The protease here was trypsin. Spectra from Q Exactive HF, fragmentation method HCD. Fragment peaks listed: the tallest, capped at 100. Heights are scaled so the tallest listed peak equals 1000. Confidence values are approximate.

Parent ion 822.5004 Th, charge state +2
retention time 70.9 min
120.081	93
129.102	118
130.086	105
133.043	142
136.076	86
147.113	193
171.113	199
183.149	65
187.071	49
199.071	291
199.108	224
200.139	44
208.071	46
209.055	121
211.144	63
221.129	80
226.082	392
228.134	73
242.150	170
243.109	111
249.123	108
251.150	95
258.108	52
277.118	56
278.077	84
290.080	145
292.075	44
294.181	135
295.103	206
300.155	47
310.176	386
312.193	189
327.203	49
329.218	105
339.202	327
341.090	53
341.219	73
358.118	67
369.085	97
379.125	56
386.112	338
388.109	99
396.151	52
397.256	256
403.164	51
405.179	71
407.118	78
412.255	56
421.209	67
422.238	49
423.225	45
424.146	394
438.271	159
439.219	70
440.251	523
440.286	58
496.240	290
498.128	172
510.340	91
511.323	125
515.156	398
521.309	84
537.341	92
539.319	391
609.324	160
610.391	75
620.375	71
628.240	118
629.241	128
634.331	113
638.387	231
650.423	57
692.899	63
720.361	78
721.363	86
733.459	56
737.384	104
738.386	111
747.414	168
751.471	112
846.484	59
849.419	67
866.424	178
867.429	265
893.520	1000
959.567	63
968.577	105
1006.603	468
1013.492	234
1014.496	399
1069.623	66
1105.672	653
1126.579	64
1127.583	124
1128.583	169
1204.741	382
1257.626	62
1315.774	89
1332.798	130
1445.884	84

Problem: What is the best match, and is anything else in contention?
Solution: {"TPLQVVLPNTALHLK": 0.99}

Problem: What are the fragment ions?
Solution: y1-H2O+ = 129.102; y1-NH3+ = 130.086; y1+ = 147.113; a2+ = 171.113; b2+ = 199.108; b3-H2O+ = 294.181; b3+ = 312.193; int. QVV = 327.203; int. PLQ = 339.202; int. LQV = 341.219; y3+ = 397.256; a4+ = 412.255; b4-H2O+ = 422.238; b4-NH3+ = 423.225; int. PLQV = 438.271; b4+ = 440.251; int. LQVV = 440.286; y4+ = 510.340; a5+ = 511.323; b5-H2O+ = 521.309; int. PLQVV = 537.341; b5+ = 539.319; a6+ = 610.391; b6-H2O+ = 620.375; int. PNTALH = 634.331; b6+ = 638.387; int. PLQVVL = 650.423; b13++ = 692.899; b7-H2O+ = 733.459; b7+ = 751.471; y8+ = 893.520; y9+ = 1006.603; y10+ = 1105.672; y11+ = 1204.741; y12-NH3+ = 1315.774; y12+ = 1332.798; y13+ = 1445.884